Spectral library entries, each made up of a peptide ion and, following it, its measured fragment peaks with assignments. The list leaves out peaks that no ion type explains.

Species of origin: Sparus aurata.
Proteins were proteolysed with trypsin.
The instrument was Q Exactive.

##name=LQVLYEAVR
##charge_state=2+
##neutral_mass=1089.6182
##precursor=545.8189
#mass/charge | RA | Ion
84.045 | 5.3 | imm E-H2O
86.097 | 100.0 | imm L/I
101.071 | 5.8 | imm Q
102.055 | 4.4 | imm E
136.075 | 14.5 | imm Y
175.118 | 11.0 | y1
214.154 | 4.0 | a2
225.122 | 8.8 | b2-NH3
242.149 | 34.5 | b2
341.217 | 6.7 | b3
345.223 | 4.7 | y3
474.266 | 5.1 | y4
480.267 | 4.3 | y8-H2O(2+)
637.327 | 14.8 | y5
750.411 | 19.6 | y6
849.479 | 28.5 | y7
Estimated confidence: very strong

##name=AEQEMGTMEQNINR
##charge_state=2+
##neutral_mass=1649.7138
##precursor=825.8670
#mass/charge | RA | Ion
173.091 | 23.8 | a2
175.118 | 16.7 | y1
201.086 | 30.1 | b2
230.112 | 9.9 | int. EQ-CO
240.096 | 14.4 | int. EQ-H2O
258.107 | 49.0 | int. EQ
289.160 | 22.3 | y2
329.144 | 31.7 | b3
458.186 | 25.3 | b4
516.286 | 23.7 | y4
644.346 | 23.4 | y5
716.813 | 18.8 | y12-H2O(2+)
773.385 | 38.1 | y6
904.426 | 44.1 | y7
1005.472 | 28.7 | y8
1044.481 | 10.5 | y9-H2O
1045.475 | 12.9 | y9-NH3
1062.494 | 100.0 | y9
1193.534 | 63.8 | y10
1304.571 | 7.9 | y11-H2O
1322.581 | 24.8 | y11
Estimated confidence: very strong

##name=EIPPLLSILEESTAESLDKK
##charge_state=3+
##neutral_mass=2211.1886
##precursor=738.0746
#mass/charge | RA | Ion
173.127 | 38.8 | int. LS-CO
183.148 | 26.8 | int. IP-CO
199.179 | 19.9 | int. LL-CO
201.122 | 48.1 | int. LS
211.143 | 21.9 | int. IP
215.138 | 100.0 | a2
227.174 | 17.1 | int. LL
243.132 | 29.7 | b2
275.206 | 35.4 | y2
308.195 | 15.3 | int. IPP
314.205 | 16.3 | int. LLS
421.278 | 18.6 | int. IPPL
508.310 | 17.2 | int. PPLLS
590.347 | 24.5 | y5
621.393 | 35.8 | int. PPLLSI
657.358 | 42.1 | y18(3+)
719.390 | 25.9 | y6
790.426 | 30.1 | y7
863.519 | 32.4 | b8
891.473 | 25.8 | y8
937.005 | 21.4 | y17(2+)
978.506 | 26.0 | y9
985.532 | 65.8 | y18(2+)
1107.543 | 17.0 | y10
1236.588 | 17.7 | y11
1349.671 | 16.4 | y12
Estimated confidence: strong

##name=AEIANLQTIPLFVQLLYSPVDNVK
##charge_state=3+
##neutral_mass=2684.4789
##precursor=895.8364
#mass/charge | RA | Ion
201.086 | 18.7 | b2
211.143 | 25.3 | int. IP
228.133 | 23.0 | int. NL
242.149 | 9.1 | int. LQ
299.169 | 10.0 | int. IAN
312.154 | 10.0 | int. PVD
314.169 | 16.6 | b3
358.210 | 29.5 | int. PLF
360.222 | 15.0 | y3
375.200 | 9.9 | int. FVQ
457.279 | 15.7 | int. PLFV
475.249 | 18.7 | y4
482.222 | 12.3 | b5-NH3
499.248 | 9.0 | b5
525.264 | 13.9 | int. PVDNV
585.337 | 35.7 | int. PLFVQ
595.305 | 10.9 | b6-NH3
612.336 | 15.4 | b6
671.368 | 63.3 | y6
698.419 | 20.4 | int. PLFVQL
740.388 | 10.1 | b7
758.399 | 70.1 | y7
823.427 | 11.0 | b8-H2O
841.435 | 12.9 | b8
921.462 | 100.0 | y8
936.509 | 17.9 | b9-H2O
954.520 | 24.8 | b9
1034.546 | 55.1 | y9
1147.631 | 28.4 | y10
1258.667 | 9.1 | y11-NH3
1275.692 | 11.1 | y11
Estimated confidence: very strong